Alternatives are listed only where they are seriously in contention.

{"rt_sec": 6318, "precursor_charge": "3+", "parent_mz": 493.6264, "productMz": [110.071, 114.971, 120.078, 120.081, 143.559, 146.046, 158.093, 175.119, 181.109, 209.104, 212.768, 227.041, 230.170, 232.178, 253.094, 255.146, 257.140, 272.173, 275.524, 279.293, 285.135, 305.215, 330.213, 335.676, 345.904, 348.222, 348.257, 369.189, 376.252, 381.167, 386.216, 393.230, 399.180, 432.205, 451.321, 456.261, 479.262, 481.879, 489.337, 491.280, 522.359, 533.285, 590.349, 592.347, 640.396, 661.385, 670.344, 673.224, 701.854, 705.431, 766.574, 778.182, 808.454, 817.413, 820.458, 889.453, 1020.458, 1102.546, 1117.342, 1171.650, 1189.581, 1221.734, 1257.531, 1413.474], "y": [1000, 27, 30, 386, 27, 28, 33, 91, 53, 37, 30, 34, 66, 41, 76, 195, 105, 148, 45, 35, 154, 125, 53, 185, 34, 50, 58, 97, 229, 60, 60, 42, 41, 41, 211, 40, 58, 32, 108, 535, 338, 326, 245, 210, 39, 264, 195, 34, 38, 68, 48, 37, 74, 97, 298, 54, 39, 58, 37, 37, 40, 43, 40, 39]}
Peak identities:
110.071  imm. H
305.215  cleaved tag
330.213  y3(2+)
348.257  a1
376.252  b1
451.321  y1
479.262  b6(2+)
489.337  b2
522.359  y2
592.347  b3
705.431  b4
820.458  b5
Best match: (tmtpro)-AICLDHAK(tmtpro) - almost certain
Chemical formula: C53[13C]14H113N13[15N]4O17S
Calculated mass: 1477.8572 Da
Cleavages seen: 7 of 7
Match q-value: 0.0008
Source protein: Ubiquitin carboxyl-terminal hydrolase 9X (Usp9x, P70398)
Position in protein: 1059-1066
Neutral mass: 1477.857 Da
Order taken from the database: none
Likely interfering peptide: (tmtpro)-ADVAFHFNPR (3+, m/z 493.27): y1 175.119, y2 272.173, y3 386.216, b2 491.280, y4 533.285, b3 590.349, b4 661.385, y5 670.344, b5 808.454, y6 817.413, y9 1102.546

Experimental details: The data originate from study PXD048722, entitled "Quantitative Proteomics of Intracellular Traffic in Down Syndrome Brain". Biological source: Mus musculus. enzyme=trypsin. Instrument = Orbitrap Fusion.